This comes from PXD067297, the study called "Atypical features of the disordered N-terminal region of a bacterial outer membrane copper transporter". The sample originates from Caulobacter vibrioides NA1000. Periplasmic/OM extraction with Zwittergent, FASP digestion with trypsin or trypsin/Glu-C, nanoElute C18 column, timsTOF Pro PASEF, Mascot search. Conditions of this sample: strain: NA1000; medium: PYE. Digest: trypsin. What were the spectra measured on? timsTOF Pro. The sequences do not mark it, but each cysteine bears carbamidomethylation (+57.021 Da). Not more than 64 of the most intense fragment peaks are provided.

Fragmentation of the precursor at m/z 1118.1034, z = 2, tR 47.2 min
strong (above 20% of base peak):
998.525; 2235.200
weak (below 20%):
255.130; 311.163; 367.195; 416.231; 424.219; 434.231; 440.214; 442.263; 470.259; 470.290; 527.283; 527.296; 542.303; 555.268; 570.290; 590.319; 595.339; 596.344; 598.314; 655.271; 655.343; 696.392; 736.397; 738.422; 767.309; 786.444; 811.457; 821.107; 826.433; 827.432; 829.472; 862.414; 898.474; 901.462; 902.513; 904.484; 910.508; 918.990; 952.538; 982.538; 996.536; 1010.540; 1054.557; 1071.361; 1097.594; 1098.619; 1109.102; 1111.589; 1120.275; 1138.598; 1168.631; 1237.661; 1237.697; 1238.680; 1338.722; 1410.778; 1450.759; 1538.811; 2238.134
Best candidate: LEGVAAGVEAVAAVPDPVGVATSR [0.99]
Precursor error: +0.7 ppm
Backbone bonds with an ion: 14 of 23
Taxon: Caulobacter vibrioides
Measured neutral mass: 2234.192 Da
Ions assigned: y4-H2O 416.231 | y4 434.231 | a5 442.263 | b5 470.259 | y6 590.319 | b7 598.314 | y15-H2O^2+ 696.392 | y8 786.444 | b9 826.433 | y9 901.462 | y20^2+ 918.990 | b11 996.536 | y10 998.525 | y11 1097.594 | precursor-H2O^2+ 1109.102 | b13 1138.598 | y12 1168.631 | b14 1237.661 | y14 1338.722 | y16 1538.811 | precursor 2235.200